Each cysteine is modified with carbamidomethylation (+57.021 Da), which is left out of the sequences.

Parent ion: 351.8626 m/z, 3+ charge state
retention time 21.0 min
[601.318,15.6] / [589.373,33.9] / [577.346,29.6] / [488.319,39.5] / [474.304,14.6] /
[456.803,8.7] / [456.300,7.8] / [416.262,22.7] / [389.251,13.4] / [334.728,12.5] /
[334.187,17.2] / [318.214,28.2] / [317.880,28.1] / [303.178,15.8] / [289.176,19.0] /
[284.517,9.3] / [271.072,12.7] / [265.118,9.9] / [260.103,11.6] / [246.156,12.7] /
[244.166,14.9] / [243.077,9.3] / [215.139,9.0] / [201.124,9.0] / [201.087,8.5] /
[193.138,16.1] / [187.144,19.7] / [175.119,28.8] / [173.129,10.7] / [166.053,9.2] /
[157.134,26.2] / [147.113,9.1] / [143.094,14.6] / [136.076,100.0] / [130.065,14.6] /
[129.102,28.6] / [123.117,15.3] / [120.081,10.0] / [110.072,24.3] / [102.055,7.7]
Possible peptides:
#1 YEALPVHPK | probable
Modified residues: none
Chemical formula: C50H76N12O13
Theoretical neutral mass: 1052.5655 Da
Error: +0.5 ppm
Intensity explained: 35%
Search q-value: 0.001
Observed mass: 1052.566 Da
Order not shown by the fragments: Y1-L4, P5-H7
Peaks accounted for:
102.055  imm E
110.072  imm H
129.102  y(1)-H2O
136.076  imm Y
147.113  y(1)
244.166  y(2)
265.118  a(2)
289.176  y(5)++
334.187  internal PVH
577.346  y(5)

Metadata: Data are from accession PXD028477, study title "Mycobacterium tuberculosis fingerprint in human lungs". Species listed for the study: Homo sapiens and Mycobacterium tuberculosis H37Rv. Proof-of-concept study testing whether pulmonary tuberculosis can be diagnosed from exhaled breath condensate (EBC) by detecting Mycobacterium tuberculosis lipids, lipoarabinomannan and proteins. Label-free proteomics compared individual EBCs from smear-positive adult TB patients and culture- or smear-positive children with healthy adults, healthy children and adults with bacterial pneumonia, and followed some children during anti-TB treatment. The protease here was trypsin. Instrument used: Q Exactive HF-X.